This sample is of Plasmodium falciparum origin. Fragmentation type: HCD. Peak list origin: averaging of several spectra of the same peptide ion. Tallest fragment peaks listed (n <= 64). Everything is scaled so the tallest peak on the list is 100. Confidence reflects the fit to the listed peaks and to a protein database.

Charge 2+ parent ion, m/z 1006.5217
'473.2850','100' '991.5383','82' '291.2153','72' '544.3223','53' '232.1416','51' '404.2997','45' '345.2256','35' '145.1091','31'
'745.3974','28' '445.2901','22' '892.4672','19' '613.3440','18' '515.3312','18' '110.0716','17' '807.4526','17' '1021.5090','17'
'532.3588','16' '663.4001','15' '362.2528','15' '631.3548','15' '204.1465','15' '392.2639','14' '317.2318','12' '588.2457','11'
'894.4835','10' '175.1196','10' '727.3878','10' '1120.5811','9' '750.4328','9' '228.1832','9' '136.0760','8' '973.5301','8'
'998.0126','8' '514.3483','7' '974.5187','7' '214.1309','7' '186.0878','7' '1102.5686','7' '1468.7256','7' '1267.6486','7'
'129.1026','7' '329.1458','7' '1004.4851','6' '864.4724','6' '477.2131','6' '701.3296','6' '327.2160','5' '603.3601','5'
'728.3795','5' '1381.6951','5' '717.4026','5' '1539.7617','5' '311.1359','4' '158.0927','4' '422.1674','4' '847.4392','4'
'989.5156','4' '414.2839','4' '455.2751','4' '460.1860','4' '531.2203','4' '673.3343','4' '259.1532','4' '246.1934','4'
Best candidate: (itraq4)-SIQASNFEPSGSMQLK(itraq4) (almost certain)
Theoretical neutral mass: 2011.0288 Da
Bond coverage: 15 of 15
Interpreted peaks: 291.2153 [y1]; 404.2997 [y2]; 532.3588 [y3]; 663.4001 [y4]; 750.4328 [y5]; 807.4526 [y6]; 894.4835 [y7]; 991.5383 [y8]; 1120.5811 [y9]; 1267.6486 [y10]; 1381.6951 [y11]; 1468.7256 [y12]; 1539.7617 [y13]; 232.1416 [b1]; 345.2256 [b2]; 473.2850 [b3]; 544.3223 [b4]; 631.3548 [b5]; 745.3974 [b6]; 892.4672 [b7]; 1021.5090 [b8]; 514.3483 [y3-18]; 515.3312 [y3-17]; 973.5301 [y8-18]; 974.5187 [y8-17]; 1102.5686 [y9-18]; 327.2160 [b2-18]; 455.2751 [b3-18]; 613.3440 [b5-18]; 727.3878 [b6-18]; 1004.4851 [b8-17]; 204.1465 [a1]; 317.2318 [a2]; 445.2901 [a3]; 603.3601 [a5]; 717.4026 [a6]; 864.4724 [a7]; 998.0126 [p-17^2]; 329.1458 [internal PSGS]; 460.1860 [internal PSGSM]; 588.2457 [internal PSGSMQ]; 145.1091 [intact tag]; 728.3795 [b6-18 13C]